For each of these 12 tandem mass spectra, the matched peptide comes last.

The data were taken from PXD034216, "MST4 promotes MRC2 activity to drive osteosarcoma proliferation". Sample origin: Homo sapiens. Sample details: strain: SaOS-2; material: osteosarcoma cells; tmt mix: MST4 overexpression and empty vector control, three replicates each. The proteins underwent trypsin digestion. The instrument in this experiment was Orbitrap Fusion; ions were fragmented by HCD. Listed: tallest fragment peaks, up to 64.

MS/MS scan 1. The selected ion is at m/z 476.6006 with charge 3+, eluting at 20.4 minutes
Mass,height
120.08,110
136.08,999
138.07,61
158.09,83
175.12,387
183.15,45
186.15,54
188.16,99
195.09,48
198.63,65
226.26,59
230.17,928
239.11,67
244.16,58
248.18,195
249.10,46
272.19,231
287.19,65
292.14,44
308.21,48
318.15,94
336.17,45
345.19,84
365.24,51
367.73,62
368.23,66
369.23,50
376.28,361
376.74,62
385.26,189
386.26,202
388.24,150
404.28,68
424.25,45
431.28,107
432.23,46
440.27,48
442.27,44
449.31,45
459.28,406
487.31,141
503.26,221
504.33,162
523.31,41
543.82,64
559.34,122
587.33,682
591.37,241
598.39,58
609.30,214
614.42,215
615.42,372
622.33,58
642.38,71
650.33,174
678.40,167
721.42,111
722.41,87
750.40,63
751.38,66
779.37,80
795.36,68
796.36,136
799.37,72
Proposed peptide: (+229.16)-GTAQYSSQK(+229.16) - very strong
Explained peaks: {"immonium Y": 136.08, "tag ion": 230.17, "y2-NH3²⁺": 244.16, "b1": 287.19, "y1": 376.28, "b2": 388.24, "a3": 431.28, "b3": 459.28, "y2-NH3": 487.31, "y2": 504.33, "a4": 559.34, "b4": 587.33, "y3": 591.37, "y4": 678.40, "b5": 750.40}

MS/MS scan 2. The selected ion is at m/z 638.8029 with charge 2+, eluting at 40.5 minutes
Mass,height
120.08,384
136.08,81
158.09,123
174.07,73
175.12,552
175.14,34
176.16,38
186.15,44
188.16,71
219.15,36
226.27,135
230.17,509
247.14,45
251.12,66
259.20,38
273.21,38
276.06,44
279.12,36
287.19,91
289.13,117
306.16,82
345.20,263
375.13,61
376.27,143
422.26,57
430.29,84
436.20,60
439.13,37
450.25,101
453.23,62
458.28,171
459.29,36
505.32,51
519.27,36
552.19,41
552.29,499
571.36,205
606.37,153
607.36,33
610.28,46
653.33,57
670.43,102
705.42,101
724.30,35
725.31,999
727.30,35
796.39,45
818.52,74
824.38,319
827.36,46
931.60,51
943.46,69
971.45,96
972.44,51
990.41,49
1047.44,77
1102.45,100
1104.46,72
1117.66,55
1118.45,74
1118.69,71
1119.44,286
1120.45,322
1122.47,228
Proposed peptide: (+229.16)-GYC(+57.02)DVFMR - very strong
Explained peaks: {"immonium F": 120.08, "immonium Y": 136.08, "y1-NH3": 158.09, "y1": 175.12, "internal-VF-CO": 219.15, "tag ion": 230.17, "internal-VF": 247.14, "internal-FM-CO": 251.12, "a1": 259.20, "internal-C(+57.02)D": 276.06, "internal-FM": 279.12, "b1": 287.19, "y2-NH3": 289.13, "y2": 306.16, "internal-C(+57.02)DV": 375.13, "a2": 422.26, "y3-NH3": 436.20, "internal-YC(+57.02)D": 439.13, "b2": 450.25, "y3": 453.23, "y4": 552.29, "b3": 610.28, "b4": 725.31, "b5": 824.38, "y6": 827.36, "a6": 943.46, "b6": 971.45, "y7": 990.41}

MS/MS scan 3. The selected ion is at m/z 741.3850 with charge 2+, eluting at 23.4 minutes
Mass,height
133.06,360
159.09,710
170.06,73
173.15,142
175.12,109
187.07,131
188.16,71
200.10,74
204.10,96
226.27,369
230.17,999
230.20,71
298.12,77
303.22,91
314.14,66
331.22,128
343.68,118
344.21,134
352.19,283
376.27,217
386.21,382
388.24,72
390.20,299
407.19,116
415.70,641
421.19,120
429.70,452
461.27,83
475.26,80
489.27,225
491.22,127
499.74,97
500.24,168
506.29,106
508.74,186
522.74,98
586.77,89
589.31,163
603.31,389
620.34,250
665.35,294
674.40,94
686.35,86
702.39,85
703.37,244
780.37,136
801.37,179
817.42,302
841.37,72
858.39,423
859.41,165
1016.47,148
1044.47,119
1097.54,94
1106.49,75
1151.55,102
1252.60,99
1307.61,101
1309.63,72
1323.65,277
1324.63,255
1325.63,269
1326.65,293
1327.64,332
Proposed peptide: (+229.16)-TGSNIDC(+57.02)EK(+229.16) - strong
Explained peaks: {"tag ion": 230.17, "a1": 303.22, "b1": 331.22, "y1": 376.27, "b2": 388.24, "b3": 475.26, "b4": 589.31, "y3": 665.35, "a5": 674.40, "b5": 702.39, "y4": 780.37, "b6": 817.42, "b8": 1106.49, "y8": 1151.55}

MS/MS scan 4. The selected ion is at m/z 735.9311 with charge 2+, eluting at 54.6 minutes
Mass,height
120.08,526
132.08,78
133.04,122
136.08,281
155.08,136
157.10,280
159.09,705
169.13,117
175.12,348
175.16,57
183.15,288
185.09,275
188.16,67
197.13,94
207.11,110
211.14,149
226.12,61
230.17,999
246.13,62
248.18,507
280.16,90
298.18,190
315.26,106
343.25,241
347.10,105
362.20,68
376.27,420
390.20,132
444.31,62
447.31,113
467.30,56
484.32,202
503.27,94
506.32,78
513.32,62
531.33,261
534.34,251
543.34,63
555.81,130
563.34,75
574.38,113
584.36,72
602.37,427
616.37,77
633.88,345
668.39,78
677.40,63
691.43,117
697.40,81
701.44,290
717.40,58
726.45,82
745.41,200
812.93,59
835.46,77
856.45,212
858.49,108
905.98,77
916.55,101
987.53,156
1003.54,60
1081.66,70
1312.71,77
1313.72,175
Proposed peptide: (+229.16)-C(+57.02)LIELEPVLR - strong
Explained peaks: {"immonium C(cam)": 133.04, "y1": 175.12, "tag ion": 230.17, "a1": 362.20, "b1": 390.20, "y4-NH3": 467.30, "y4": 484.32, "b3": 616.37, "y6": 726.45, "b4": 745.41, "b5": 858.49, "b6": 987.53, "y9": 1081.66}

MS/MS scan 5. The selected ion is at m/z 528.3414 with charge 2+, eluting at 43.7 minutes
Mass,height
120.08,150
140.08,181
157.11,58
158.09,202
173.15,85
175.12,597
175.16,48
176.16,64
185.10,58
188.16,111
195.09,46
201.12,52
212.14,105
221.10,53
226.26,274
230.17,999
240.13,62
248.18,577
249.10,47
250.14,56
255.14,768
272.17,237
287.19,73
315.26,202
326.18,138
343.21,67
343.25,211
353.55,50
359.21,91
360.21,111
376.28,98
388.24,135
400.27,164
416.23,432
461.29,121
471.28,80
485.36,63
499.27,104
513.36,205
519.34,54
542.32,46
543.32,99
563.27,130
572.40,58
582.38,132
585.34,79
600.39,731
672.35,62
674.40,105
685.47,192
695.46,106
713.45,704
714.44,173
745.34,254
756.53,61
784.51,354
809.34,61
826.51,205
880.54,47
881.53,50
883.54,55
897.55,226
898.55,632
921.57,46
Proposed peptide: (+229.16)-IGLSLAPR - very strong
Explained peaks: {"y1-H2O": 157.11, "y1-NH3": 158.09, "y1": 175.12, "tag ion": 230.17, "y2-NH3": 255.14, "y2": 272.17, "a1": 315.26, "y3-NH3": 326.18, "y3": 343.21, "b1": 343.25, "b2": 400.27, "a3": 485.36, "b3": 513.36, "precursor-H2O²⁺": 519.34, "y5": 543.32, "a4": 572.40, "b4-H2O": 582.38, "b4": 600.39, "b5-H2O": 695.46, "b6": 784.51}

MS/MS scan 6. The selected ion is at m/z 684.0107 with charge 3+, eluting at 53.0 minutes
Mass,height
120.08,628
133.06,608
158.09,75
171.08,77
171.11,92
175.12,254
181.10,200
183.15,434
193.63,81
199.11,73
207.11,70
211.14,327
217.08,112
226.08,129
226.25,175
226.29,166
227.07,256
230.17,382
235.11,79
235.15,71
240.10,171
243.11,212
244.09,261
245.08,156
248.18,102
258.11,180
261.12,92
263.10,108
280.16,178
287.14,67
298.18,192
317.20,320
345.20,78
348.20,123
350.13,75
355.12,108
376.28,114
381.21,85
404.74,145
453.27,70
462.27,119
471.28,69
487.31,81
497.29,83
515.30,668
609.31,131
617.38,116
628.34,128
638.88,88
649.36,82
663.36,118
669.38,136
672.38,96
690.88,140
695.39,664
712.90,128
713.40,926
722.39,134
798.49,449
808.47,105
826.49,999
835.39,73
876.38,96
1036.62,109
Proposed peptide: (+229.16)-SPTPTLPLSTSSFDEQN - strong
Explained peaks: {"immonium F": 120.08, "y1": 133.06, "internal-PT-CO": 171.11, "internal-PT-H2O": 181.10, "internal-LP-CO": 183.15, "internal-PT": 199.11, "internal-SF-CO": 207.11, "internal-LP": 211.14, "internal-DE-CO": 217.08, "internal-DE-H2O": 227.07, "tag ion": 230.17, "internal-SF": 235.11, "internal-EQ-H2O": 240.10, "y2-H2O": 243.11, "y2-NH3": 244.09, "internal-DE": 245.08, "internal-EQ": 258.11, "y2": 261.12, "internal-FD": 263.10, "internal-PLS-H2O": 280.16, "internal-PLS": 298.18, "b1": 317.20, "internal-SFD": 350.13, "a3": 487.31, "b3-H2O": 497.29, "b3": 515.30, "b5-H2O": 695.39, "b5": 713.40, "a6": 798.49, "b6": 826.49, "b8": 1036.62}

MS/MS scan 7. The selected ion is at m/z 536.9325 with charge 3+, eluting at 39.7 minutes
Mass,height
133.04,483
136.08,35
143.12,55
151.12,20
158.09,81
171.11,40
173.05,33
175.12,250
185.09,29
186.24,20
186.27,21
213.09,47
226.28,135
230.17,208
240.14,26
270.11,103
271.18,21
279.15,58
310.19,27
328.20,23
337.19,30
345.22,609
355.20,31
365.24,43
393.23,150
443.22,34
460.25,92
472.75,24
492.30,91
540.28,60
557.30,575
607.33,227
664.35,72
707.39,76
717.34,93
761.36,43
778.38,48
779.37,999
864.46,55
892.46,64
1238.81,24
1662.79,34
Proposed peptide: (+229.16)-YVDGDLC(+57.02)PDGIR - very strong
Explained peaks: {"immonium C(cam)": 133.04, "immonium Y": 136.08, "internal-GI-CO": 143.12, "y1-NH3": 158.09, "internal-GI": 171.11, "internal-DG": 173.05, "y1": 175.12, "internal-PD-CO": 185.09, "internal-PD": 213.09, "tag ion": 230.17, "internal-PDG": 270.11, "y2-NH3": 271.18, "y5²⁺": 279.15, "y3-NH3": 328.20, "y3": 345.22, "a1": 365.24, "b1": 393.23, "y4-NH3": 443.22, "y4": 460.25, "b2": 492.30, "y5-NH3": 540.28, "y5": 557.30, "b3": 607.33, "b4": 664.35, "y6": 717.34, "b5-H2O": 761.36, "b5": 779.37, "a6": 864.46, "b6": 892.46}

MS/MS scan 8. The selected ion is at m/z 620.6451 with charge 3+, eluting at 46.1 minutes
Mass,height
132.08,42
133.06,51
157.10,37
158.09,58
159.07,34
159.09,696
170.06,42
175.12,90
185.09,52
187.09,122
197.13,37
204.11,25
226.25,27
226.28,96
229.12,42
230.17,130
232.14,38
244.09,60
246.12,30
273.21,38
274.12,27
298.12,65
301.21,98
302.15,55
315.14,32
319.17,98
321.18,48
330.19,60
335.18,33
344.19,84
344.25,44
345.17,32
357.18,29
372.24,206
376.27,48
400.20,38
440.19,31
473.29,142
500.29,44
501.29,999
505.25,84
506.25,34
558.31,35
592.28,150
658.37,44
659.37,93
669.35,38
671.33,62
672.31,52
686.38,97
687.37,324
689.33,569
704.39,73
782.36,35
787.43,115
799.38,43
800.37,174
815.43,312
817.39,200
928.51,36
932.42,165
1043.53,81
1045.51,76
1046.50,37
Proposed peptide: (+229.16)-AAEWQLDQPSWSGR - very strong
Explained peaks: {"internal-PS-CO": 157.10, "y1-NH3": 158.09, "immonium W": 159.09, "y1": 175.12, "internal-PS": 185.09, "internal-LD": 229.12, "tag ion": 230.17, "y2": 232.14, "internal-DQ": 244.09, "internal-SW-CO": 246.12, "a1": 273.21, "internal-SW": 274.12, "b1": 301.21, "y3-NH3": 302.15, "internal-WQ": 315.14, "y3": 319.17, "a2": 344.25, "y6²⁺": 345.17, "internal-QLD": 357.18, "b2": 372.24, "y7-H2O²⁺": 400.20, "a3": 473.29, "b3": 501.29, "y4": 505.25, "y5": 592.28, "a4": 659.37, "b4-H2O": 669.35, "y6-H2O": 671.33, "y6-NH3": 672.31, "b4": 687.37, "y6": 689.33, "a5": 787.43, "y7-H2O": 799.38, "y7-NH3": 800.37, "b5": 815.43, "y7": 817.39, "b6": 928.51, "y8": 932.42, "b7": 1043.53, "y9": 1045.51}

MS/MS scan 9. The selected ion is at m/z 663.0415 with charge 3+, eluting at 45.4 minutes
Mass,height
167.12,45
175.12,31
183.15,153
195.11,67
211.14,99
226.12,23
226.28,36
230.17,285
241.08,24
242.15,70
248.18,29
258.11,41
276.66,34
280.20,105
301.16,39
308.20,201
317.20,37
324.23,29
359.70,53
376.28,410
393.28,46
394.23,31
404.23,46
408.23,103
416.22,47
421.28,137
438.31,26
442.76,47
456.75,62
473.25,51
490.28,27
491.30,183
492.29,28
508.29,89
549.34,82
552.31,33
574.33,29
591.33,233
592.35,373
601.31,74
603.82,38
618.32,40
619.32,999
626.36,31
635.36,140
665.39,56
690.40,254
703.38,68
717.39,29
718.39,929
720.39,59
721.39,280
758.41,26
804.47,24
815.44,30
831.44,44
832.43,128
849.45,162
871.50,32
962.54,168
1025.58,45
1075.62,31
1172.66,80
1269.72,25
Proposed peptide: (+229.16)-SSSQVPPILQETDK(+229.16) - very strong
Explained peaks: {"internal-PP-CO": 167.12, "internal-PI-CO": 183.15, "internal-PP": 195.11, "internal-PI": 211.14, "tag ion": 230.17, "internal-LQ": 242.15, "internal-QE": 258.11, "internal-PPI": 308.20, "b1": 317.20, "internal-PIL": 324.23, "y1": 376.28, "b2": 404.23, "y5-H2O²⁺": 416.22, "internal-PPIL": 421.28, "b3-H2O": 473.25, "y2": 491.30, "internal-PPILQ": 549.34, "y3-H2O": 574.33, "a4": 591.33, "y3": 592.35, "b4-H2O": 601.31, "b4": 619.32, "y9-H2O²⁺": 626.36, "y9²⁺": 635.36, "a5": 690.40, "y4-H2O": 703.38, "b5": 718.39, "y4": 721.39, "b6": 815.44, "y5-H2O": 831.44, "y5-NH3": 832.43, "y5": 849.45, "y6": 962.54, "b8": 1025.58, "y7": 1075.62, "y8": 1172.66, "y9": 1269.72}

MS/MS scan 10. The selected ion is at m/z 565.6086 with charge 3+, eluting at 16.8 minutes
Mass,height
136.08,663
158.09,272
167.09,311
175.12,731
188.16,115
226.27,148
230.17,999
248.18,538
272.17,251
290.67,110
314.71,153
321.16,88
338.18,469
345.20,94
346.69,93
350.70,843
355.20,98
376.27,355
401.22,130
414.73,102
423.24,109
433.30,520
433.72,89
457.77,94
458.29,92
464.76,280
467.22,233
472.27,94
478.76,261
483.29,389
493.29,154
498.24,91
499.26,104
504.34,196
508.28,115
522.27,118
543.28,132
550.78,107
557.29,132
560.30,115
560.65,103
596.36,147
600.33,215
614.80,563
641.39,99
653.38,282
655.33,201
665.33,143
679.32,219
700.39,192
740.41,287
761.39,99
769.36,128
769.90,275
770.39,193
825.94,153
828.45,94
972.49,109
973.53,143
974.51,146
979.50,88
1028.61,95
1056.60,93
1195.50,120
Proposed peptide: (+229.16)-NRPMQQEDEYR - very strong
Explained peaks: {"immonium Y": 136.08, "y1-NH3": 158.09, "y1": 175.12, "tag ion": 230.17, "b3-NH3²⁺": 290.67, "y2-NH3": 321.16, "y2": 338.18, "y3": 467.22, "b2-NH3": 483.29, "b7²⁺": 557.29, "b8²⁺": 614.80, "b9²⁺": 679.32, "y9": 1195.50}

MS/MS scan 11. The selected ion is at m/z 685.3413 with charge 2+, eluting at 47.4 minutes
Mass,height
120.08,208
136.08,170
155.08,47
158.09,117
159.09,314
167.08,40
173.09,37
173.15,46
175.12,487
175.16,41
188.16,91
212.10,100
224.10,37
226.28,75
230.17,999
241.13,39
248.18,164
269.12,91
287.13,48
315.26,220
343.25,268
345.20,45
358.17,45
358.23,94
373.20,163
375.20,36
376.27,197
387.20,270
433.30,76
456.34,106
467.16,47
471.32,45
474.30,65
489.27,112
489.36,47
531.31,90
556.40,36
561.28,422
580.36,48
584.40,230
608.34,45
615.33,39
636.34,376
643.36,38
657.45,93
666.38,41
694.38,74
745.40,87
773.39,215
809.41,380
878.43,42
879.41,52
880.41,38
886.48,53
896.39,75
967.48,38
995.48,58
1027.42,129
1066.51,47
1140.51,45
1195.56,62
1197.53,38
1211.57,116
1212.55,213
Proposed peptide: (+229.16)-IMGYDWAER - very strong
Explained peaks: {"immonium Y": 136.08, "y1-NH3": 158.09, "immonium W": 159.09, "y1": 175.12, "tag ion": 230.17, "y2-NH3": 287.13, "a1": 315.26, "b1": 343.25, "y3-NH3": 358.17, "y3": 375.20, "internal-MGYD": 467.16, "b2": 474.30, "b3": 531.31, "y4": 561.28, "a4": 666.38, "b4": 694.38, "b5": 809.41, "y7": 896.39, "a6": 967.48, "b6": 995.48, "y8": 1027.42, "b7": 1066.51, "b8": 1195.56}

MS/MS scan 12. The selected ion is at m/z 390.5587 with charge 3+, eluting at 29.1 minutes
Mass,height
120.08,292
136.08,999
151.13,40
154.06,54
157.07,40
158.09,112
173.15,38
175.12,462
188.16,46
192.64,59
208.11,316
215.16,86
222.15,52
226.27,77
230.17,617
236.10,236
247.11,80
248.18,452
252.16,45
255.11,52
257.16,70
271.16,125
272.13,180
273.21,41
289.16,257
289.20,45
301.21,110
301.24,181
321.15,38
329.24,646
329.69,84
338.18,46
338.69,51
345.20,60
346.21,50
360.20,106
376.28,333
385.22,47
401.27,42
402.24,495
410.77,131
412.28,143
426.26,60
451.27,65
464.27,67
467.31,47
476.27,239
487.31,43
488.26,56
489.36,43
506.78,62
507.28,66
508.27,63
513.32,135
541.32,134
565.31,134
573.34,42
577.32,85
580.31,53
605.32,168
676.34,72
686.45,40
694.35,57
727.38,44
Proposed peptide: (+229.16)-GRFELYR - very strong
Explained peaks: {"immonium F": 120.08, "immonium Y": 136.08, "y1-NH3": 158.09, "y1": 175.12, "b2²⁺": 222.15, "tag ion": 230.17, "y2-NH3": 321.15, "y2": 338.18, "b4²⁺": 360.20, "b2-NH3": 426.26, "y3": 451.27, "y4": 580.31, "y5": 727.38}